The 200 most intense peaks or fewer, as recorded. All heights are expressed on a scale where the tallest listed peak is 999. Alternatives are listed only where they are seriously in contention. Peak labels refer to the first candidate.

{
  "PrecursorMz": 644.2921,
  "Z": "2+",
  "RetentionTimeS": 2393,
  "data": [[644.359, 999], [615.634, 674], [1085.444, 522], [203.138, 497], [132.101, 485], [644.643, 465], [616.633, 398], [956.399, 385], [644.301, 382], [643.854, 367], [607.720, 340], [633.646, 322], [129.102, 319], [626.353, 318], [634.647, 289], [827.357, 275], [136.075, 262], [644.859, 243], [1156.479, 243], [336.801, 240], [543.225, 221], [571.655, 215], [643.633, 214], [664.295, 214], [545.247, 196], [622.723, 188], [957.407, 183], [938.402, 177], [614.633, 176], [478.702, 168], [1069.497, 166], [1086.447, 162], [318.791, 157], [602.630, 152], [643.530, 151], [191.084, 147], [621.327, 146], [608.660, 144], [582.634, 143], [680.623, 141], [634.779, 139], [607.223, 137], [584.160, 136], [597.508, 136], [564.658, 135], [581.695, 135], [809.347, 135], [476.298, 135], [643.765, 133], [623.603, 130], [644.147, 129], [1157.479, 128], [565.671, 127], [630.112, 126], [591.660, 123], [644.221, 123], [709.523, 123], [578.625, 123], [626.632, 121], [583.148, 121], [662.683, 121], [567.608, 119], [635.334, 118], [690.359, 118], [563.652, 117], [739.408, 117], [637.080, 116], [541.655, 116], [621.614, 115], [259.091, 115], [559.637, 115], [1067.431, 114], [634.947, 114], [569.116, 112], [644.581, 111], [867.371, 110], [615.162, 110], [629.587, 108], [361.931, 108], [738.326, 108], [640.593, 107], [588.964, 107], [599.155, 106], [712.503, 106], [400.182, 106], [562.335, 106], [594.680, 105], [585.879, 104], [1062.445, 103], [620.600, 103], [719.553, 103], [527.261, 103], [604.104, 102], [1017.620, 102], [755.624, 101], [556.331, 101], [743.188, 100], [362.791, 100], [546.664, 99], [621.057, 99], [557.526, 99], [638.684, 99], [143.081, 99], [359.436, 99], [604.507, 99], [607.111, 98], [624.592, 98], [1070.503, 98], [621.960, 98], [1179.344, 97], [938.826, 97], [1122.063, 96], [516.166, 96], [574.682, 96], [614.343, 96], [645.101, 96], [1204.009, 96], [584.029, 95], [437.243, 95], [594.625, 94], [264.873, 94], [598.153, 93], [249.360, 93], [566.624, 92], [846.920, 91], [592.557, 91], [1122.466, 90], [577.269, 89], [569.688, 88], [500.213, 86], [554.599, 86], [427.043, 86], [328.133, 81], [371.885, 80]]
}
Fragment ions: 132.10 = y1; 203.14 = y2; 1069.50 = y9; 577.27 = b5; 664.30 = b6; 827.36 = b7; 956.40 = b8; 478.70 = b8 2+; 1085.44 = b9; 543.23 = b9 2+; 1156.48 = b10; 809.35 = b7-H2O; 1067.43 = b9-H2O; 191.08 = a2; 136.08 = Imm-Y; 957.41 = b8 isotope; 1070.50 = y9 isotope; 1086.45 = b9 isotope; 1157.48 = b10 isotope
ID: SMKETSYEEAL (confidence 0.99)
PTMs: none | Molecular formula: C54H86N12O22S | Explained intensity: 21% | Protein's organism: Homo sapiens

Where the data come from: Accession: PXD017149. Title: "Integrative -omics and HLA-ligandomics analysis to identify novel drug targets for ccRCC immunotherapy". Species: Homo sapiens. Sample details: material: tumor tissue; clinical group: clear cell renal cell carcinoma; extract: HLA class I peptides (W6/32 immunoprecipitation). No protease was added before measurement. Tandem mass spectra were obtained on LTQ Orbitrap by means of HCD fragmentation.